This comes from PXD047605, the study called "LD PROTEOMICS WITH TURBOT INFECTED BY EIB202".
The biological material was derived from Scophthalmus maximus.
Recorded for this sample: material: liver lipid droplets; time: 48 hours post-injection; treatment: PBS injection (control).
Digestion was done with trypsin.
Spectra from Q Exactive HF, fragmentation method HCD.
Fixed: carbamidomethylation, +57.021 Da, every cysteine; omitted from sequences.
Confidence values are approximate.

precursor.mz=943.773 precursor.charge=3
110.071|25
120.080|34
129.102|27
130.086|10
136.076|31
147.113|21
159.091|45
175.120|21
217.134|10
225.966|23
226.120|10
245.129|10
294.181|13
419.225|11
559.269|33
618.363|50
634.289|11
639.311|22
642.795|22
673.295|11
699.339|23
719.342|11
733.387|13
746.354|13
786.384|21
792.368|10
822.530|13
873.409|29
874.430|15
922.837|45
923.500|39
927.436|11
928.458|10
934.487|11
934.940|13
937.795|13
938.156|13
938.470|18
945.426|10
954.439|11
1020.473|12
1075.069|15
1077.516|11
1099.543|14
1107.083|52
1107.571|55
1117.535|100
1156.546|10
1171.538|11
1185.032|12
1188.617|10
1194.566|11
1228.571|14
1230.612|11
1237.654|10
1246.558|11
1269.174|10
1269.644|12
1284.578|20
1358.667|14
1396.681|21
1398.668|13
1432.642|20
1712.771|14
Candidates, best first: {"IGWSLNHCSTQLGEEPFSFGYGGTGK": "90%"}
PTMs: only the fixed ones; Formula: C126H181N33O40S; Matched intensity: 46%; Cleavages seen: 10 of 25; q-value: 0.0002
Fragment ions: {"y1": 147.11, "y5": 419.23, "y7": 639.31, "y8": 786.38, "y9": 873.41, "y10": 1020.47, "y11": 1117.54, "y11^2+": 559.27, "y14": 1432.64, "b11": 1284.58, "b11^2+": 642.80, "b12^2+": 699.34, "b14^2+": 792.37, "b15": 1712.77, "y1-H2O": 129.10, "y1-NH3": 130.09, "y12-H2O": 1228.57, "y22-NH3^2+": 1185.03, "internal PF-CO": 217.13, "internal PF": 245.13, "imm H": 110.07, "imm F": 120.08, "imm Y": 136.08, "imm W": 159.09}